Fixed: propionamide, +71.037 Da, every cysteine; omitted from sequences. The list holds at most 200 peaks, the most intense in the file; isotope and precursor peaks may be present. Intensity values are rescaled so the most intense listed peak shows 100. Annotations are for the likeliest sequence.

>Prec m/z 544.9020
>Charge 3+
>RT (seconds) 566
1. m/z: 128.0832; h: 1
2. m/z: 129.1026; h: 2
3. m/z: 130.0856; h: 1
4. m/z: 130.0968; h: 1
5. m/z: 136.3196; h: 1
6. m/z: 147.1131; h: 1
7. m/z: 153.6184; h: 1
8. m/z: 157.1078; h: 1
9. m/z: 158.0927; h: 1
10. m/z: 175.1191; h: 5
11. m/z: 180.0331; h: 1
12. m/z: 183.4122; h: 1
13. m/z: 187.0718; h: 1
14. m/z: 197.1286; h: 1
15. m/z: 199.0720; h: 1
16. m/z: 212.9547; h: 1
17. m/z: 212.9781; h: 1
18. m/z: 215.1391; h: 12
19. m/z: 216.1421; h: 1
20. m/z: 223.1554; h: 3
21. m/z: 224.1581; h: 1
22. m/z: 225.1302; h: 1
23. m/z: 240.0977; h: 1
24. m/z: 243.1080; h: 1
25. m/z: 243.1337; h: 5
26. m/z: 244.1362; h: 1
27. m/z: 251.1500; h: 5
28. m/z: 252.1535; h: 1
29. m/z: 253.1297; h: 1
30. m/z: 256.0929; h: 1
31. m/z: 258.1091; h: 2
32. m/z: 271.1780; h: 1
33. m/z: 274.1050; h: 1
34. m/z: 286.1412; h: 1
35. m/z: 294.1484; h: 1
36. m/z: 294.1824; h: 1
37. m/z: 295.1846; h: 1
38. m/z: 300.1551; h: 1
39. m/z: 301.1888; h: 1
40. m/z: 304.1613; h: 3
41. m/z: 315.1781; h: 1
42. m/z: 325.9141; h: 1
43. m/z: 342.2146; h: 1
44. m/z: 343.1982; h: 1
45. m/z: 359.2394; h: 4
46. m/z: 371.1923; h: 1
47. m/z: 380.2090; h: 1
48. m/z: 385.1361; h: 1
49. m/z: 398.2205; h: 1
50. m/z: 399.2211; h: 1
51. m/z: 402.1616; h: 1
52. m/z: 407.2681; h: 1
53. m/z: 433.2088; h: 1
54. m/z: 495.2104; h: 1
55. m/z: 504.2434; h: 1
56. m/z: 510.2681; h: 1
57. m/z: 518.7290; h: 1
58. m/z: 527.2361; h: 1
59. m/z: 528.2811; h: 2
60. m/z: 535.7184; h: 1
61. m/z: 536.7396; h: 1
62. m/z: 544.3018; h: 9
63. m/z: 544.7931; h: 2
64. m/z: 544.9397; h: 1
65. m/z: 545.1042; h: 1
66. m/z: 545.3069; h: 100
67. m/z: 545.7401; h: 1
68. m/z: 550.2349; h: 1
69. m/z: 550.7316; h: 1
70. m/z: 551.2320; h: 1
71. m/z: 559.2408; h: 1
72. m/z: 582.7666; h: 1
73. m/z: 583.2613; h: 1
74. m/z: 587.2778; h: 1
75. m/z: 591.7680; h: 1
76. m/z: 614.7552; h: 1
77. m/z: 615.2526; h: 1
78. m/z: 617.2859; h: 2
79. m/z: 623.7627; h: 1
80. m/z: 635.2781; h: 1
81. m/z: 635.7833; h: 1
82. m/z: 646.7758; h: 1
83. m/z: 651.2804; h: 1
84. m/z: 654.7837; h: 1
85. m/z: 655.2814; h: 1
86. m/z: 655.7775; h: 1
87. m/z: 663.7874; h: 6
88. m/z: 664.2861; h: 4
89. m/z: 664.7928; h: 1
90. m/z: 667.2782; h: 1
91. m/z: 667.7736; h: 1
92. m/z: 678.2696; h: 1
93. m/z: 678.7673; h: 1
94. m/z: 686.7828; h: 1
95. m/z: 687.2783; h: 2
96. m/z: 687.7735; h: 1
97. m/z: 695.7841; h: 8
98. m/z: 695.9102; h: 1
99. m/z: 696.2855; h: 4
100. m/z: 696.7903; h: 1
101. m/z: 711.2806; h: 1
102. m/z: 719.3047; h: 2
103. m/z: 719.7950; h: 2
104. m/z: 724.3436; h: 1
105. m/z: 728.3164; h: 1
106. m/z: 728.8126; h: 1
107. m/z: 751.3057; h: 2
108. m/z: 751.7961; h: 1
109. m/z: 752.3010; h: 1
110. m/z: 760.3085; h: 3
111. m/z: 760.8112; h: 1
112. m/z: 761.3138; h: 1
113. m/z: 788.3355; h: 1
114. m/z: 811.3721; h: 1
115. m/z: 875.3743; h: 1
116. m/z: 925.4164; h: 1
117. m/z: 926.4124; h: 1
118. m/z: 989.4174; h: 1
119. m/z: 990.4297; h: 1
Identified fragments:
mz,ion
157.1078,y_1-H2O
158.0927,y_1-NH3
175.1191,y_1
187.0718,int EG
215.1391,a_2
216.1421,a_2 isotope
240.0977,int EQ-H2O
243.1080,int QN
243.1337,b_2
244.1362,b_2 isotope
256.0929,int EGS-H2O
258.1091,int EQ
274.1050,int EGS
300.1551,b_3
304.1613,y_2
402.1616,int GSEQ
433.2088,y_3
495.2104,y_8++
504.2434,y_4
550.2349,y_9-H2O++
550.7316,y_9-NH3++
551.2320,y_9-NH3++ isotope
559.2408,y_9++
587.2778,y_5-CH4SO
614.7552,y_10-H2O++
615.2526,y_10-H2O++ isotope
623.7627,y_10++
635.2781,y_11-CH4SO++
635.7833,y_11-CH4SO++ isotope
651.2804,y_5
663.7874,y_12-CH4SO++
664.2861,y_12-CH4SO++ isotope
664.7928,y_12-CH4SO++ 2nd isotope
667.2782,y_11++
667.7736,y_11++ isotope
686.7828,y_12-H2O++
687.2783,y_12-NH3++
687.7735,y_12-NH3++ isotope
695.7841,y_12++
696.2855,y_12++ isotope
696.7903,y_12++ 2nd isotope
724.3436,y_6-CH4SO
751.3057,y_13-H2O++
751.7961,y_13-NH3++
752.3010,y_13-NH3++ isotope
760.3085,y_13++
760.8112,y_13++ isotope
761.3138,y_13++ 2nd isotope
788.3355,y_6
811.3721,y_7-CH4SO
875.3743,y_7
925.4164,y_8-CH4SO
926.4124,y_8-CH4SO isotope
989.4174,y_8
First choice: LEGSEQNSHM[+15.9949]AEER
Match confidence: 99%
Chemical formula: C63H101N21O28S
Monoisotopic mass: 1631.6846 Da
Explained intensity: 35%
Cleavages seen: 13 of 13
Observed mass: 1631.684 Da

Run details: The biological source of the sample is Bos taurus. Recorded for this sample: strain: German Holstein; material: kidney cortex and medulla; medium: total mixed ration, 15% crude protein. The peptides result from digestion with trypsin. Recorded on Q Exactive HF.